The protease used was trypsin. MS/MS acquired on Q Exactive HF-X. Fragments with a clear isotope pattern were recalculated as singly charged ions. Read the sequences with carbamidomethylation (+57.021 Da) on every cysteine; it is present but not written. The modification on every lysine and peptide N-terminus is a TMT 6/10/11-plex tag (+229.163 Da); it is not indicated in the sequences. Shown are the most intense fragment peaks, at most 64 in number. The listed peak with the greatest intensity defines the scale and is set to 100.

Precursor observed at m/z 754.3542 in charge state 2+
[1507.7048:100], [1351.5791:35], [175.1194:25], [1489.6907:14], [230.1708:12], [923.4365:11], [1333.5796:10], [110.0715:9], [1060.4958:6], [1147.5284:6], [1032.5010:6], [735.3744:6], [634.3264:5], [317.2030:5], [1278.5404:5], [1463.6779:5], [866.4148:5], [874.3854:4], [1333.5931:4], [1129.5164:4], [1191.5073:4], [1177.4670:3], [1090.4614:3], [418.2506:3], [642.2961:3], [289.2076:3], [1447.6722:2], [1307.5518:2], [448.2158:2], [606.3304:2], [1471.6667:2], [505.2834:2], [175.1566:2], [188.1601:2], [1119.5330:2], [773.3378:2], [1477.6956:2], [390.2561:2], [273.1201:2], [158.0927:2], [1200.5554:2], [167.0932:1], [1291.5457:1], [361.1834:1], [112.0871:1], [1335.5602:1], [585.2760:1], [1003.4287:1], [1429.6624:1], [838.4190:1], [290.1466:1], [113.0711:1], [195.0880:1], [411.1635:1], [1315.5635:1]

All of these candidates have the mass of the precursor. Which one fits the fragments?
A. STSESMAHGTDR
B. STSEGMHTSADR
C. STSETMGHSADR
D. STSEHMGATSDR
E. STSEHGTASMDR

C

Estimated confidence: 99%
Peak labels: 110.0715 = imm. H, 112.0871 = imm. R-NH3, 158.0927 = y1-NH3, 175.1194 = y1, 230.1708 = tag ion, 273.1201 = y2-NH3, 289.2076 = a1, 290.1466 = y2, 317.2030 = b1, 361.1834 = y3, 390.2561 = a2, 411.1635 = int HSAD, 418.2506 = b2, 448.2158 = y4, 505.2834 = b3, 585.2760 = y5, 606.3304 = a4, 634.3264 = b4, 642.2961 = y6, 735.3744 = b5, 773.3378 = y7, 838.4190 = a6, 866.4148 = b6, 874.3854 = y8, 923.4365 = b7, 1003.4287 = y9, 1032.5010 = a8, 1060.4958 = b8, 1090.4614 = y10, 1119.5330 = a9, 1129.5164 = b9-H2O, 1147.5284 = b9, 1191.5073 = y11, 1200.5554 = b10-H2O, 1333.5931 = b11, 1507.7048 = p